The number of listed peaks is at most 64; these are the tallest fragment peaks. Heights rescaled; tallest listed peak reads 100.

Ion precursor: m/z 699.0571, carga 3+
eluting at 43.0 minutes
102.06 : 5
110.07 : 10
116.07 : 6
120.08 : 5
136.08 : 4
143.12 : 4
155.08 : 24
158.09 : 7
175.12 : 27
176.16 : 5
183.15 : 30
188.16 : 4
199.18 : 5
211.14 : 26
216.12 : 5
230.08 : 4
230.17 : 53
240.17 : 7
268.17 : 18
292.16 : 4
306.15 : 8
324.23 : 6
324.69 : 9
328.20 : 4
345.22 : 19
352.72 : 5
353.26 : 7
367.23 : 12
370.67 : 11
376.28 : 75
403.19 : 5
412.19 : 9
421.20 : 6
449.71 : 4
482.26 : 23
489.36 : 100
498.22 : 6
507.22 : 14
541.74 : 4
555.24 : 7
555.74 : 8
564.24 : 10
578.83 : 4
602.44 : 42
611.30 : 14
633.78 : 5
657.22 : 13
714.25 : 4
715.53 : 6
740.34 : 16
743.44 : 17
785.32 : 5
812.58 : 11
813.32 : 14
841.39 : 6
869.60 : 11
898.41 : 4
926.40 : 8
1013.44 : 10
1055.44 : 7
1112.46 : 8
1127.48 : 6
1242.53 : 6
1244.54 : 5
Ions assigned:
* 102.06 = Imm-E
* 110.07 = Imm-H
* 155.08 = int GP
* 183.15 = int PL-CO
* 211.14 = int PL
* 230.08 = int DN
* 230.17 = tag ion
* 268.17 = int GPL
* 306.15 = b(3)^2
* 324.23 = int PLI
* 367.23 = b(1)
* 370.67 = b(4)^2
* 376.28 = y(1)
* 412.19 = b(5)-H2O^2
* 421.20 = b(5)^2
* 449.71 = b(6)^2
* 482.26 = b(2)
* 489.36 = y(2)
* 498.22 = b(7)-H2O^2
* 507.22 = b(7)^2
* 555.24 = b(8)-H2O^2
* 555.74 = b(8)-NH3^2
* 564.24 = b(8)^2
* 602.44 = y(3)
* 611.30 = b(3)
* 633.78 = b(10)-NH3^2
* 715.53 = y(4)
* 740.34 = b(4)
* 812.58 = y(5)
* 841.39 = b(5)
* 869.60 = y(6)
* 898.41 = b(6)
* 1013.44 = b(7)
* 1127.48 = b(8)
Match: [TMT6plex]-HN[Deamidated]EETGDNVGPLIIK[TMT6plex]
Posterior probability: 99%
Bond coverage: 14 of 14; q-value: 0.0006; Order taken from the database: none

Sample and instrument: Sample organism: Mus musculus. Recorded for this sample: strain: C57BL/6 background; material: tibialis anterior muscle; health: mixed: healthy and Duchenne muscular dystrophy models; time: 16 weeks of age; multiplexed genotypes: wild type, mdx, mdx52 (3 mice each); fraction: IEF fraction 32. For digestion, trypsin was used. The fragmentation method was HCD, and the measurements were made on Q Exactive.